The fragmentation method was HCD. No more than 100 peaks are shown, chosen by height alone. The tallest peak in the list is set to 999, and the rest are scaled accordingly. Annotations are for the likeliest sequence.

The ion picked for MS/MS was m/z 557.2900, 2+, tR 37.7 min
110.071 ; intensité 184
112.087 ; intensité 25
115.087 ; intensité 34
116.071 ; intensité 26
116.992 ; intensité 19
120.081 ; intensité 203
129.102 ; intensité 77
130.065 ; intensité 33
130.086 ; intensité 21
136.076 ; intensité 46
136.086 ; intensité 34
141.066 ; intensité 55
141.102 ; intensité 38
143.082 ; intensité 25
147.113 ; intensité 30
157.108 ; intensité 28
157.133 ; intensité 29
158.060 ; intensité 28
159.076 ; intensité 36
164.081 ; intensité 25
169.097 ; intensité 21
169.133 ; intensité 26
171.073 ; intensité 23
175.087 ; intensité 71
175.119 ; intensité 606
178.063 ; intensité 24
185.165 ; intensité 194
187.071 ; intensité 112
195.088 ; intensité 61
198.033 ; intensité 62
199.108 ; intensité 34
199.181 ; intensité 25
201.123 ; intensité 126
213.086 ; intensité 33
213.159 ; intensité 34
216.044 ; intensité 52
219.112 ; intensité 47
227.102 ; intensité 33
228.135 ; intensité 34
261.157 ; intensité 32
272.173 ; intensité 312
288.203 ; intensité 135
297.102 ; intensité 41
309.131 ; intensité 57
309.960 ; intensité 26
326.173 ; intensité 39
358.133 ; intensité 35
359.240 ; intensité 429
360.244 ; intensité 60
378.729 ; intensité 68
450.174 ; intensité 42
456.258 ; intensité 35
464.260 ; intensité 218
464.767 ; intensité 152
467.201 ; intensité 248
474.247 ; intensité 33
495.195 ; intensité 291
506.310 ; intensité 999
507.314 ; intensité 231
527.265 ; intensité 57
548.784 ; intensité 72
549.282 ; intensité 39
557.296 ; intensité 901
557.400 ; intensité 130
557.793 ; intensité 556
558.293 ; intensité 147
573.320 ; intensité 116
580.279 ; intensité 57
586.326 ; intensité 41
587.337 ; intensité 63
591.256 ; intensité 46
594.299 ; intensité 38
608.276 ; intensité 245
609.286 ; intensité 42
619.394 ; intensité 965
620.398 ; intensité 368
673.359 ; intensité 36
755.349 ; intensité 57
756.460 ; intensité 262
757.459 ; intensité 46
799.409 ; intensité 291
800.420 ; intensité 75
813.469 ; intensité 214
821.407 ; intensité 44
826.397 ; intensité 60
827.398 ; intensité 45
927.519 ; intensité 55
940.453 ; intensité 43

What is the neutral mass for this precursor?
1112.565 Da, which is the difference m/z − 1.00728 multiplied by 2.

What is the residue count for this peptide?
It contains 10 residues.

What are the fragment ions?
175.119	y1+ +R
288.203	y2+ +L
359.240	y3+ +A
506.310	y4+ +F
619.394	y5+ +L
756.460	y6+ +H
378.729	y6++
813.469	y7+ +G
927.519	y8+ +N
464.260	y8++
187.071	b2+ +AD
358.133	b4+ +NG
495.195	b5+ +H
608.276	b6+ +L
755.349	b7+ +F
826.397	b8+ +A
157.108	y1-H2O+
591.256	b6-NH3+
159.076	a2+
467.201	a5+
548.784	prec-NH3++
557.296	prec++
195.088	internal-GH
219.112	internal-FA
309.131	internal-NGH
110.071	immonium H
112.087	immonium R-NH3
120.081	immonium F
360.244	y3+ isotope
507.314	y4+ isotope
549.282	prec-NH3++ isotope
557.793	prec++ isotope
558.293	prec++ 2nd isotope
620.398	y5+ isotope
757.459	y6+ isotope
827.398	b8+ isotope

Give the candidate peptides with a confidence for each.
ADNGHLFALR
Probability: 0.90

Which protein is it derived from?
Protocadherin beta-16 (PCDHB16, Q9NRJ7), residues 508 to 517; number of other genes with the same peptide: 11.

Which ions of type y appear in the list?
y1, y2, y3, y4, y5, y6, y7 and y8.